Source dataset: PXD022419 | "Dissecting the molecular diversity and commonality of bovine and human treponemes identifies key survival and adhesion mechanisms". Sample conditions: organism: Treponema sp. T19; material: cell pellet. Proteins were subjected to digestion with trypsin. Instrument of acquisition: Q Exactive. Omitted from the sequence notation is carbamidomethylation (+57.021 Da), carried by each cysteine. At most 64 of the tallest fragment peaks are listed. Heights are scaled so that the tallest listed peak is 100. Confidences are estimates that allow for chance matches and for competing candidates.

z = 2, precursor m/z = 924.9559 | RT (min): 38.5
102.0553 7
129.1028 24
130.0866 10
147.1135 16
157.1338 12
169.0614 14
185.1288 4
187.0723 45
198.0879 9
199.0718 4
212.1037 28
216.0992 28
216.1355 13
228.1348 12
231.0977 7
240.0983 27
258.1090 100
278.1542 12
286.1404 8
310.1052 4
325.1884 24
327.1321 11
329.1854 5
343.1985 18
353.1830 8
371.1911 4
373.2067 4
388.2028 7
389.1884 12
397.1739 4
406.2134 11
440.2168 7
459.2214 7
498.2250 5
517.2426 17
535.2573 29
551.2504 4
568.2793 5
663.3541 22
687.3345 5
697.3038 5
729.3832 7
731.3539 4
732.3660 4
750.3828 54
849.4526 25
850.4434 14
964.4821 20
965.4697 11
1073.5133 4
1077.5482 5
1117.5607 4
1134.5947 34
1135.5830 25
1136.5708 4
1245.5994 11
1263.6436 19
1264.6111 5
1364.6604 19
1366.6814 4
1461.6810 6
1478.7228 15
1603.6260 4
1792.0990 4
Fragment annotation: none
Leading candidate: no peptide assigned
Measured neutral mass: 1847.897 Da